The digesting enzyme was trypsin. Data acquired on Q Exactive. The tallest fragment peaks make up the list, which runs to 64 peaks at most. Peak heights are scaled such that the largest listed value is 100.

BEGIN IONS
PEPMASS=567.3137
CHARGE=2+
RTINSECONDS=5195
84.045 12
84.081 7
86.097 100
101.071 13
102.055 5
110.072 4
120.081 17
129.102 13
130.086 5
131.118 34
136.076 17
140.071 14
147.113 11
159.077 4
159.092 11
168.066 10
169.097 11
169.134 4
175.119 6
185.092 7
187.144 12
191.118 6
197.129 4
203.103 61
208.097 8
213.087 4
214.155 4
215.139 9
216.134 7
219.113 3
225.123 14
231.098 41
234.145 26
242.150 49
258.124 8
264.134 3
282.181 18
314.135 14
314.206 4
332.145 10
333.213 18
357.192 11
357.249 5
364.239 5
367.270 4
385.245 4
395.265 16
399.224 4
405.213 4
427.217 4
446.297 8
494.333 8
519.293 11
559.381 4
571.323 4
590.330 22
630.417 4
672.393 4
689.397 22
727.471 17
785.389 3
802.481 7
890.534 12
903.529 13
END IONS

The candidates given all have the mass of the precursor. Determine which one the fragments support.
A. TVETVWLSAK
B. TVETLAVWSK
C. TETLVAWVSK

TETLVAWVSK, candidate C. Matched fragment ions of the b and y series: 1 for A, 4 for B and 10 for C.

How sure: almost certain, 99%
Assigned peaks: 86.10 Imm-L/I; 203.10 a2; 231.10 b2; 234.15 y2; 689.40 y6; 590.33 y5; 333.21 y3; 314.14 b3-18; 903.53 y8; 129.10 y1-18; 187.14 internal TL-28; 84.05 Imm-E-18; 147.11 y1; 519.29 y4; 159.09 Imm-W; 357.19 internal VAW; 332.15 b3; 215.14 internal TL; 258.12 internal AW; 802.48 y7; 216.13 y2-18; 84.08 Imm-K-17; 102.06 Imm-E; 130.09 y1-17; 385.25 internal TLVA; 213.09 b2-18; 427.22 b4-18; 197.13 internal TL-18; 314.21 internal TLV